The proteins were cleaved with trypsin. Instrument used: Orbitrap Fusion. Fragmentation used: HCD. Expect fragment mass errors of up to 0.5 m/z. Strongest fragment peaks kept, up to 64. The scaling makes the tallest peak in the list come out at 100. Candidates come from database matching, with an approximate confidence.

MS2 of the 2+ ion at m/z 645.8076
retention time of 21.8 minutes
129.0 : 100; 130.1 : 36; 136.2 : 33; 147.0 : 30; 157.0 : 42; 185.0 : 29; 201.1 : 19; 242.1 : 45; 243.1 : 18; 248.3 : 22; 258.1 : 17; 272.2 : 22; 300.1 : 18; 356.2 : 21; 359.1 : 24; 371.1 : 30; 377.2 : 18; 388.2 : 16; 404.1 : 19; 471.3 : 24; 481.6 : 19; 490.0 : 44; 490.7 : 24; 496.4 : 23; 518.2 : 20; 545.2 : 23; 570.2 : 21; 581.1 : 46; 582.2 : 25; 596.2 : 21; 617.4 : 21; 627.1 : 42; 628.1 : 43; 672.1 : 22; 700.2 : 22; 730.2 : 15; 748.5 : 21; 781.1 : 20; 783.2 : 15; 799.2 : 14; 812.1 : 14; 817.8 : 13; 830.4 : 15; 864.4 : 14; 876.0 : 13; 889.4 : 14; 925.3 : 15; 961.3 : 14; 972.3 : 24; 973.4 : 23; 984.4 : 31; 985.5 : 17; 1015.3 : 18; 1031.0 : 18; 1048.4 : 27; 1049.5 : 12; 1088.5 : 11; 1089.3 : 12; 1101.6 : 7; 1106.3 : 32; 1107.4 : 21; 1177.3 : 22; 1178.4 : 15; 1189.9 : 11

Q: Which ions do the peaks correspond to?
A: 129.0 [y1-H2O] | 147.0 [y1] | 157.0 [a2] | 185.0 [b2] | 248.3 [y2] | 272.2 [a3] | 300.1 [b3] | 359.1 [y3-H2O] | 377.2 [y3] | 490.0 [y4] | 496.4 [y8^2+] | 672.1 [b6] | 730.2 [y6-H2O] | 748.5 [y6] | 783.2 [b7-H2O] | 1089.3 [y9-NH3] | 1106.3 [y9] | 1107.4 [y9 iso1] | 1177.3 [y10] | 1178.4 [y10 iso1]

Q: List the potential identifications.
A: {"LADENEELETK": "near certain, 99%"}

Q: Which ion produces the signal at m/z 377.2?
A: That's y3 at m/z 377.2, in other words the last 3 residues (ETK), charge 1+.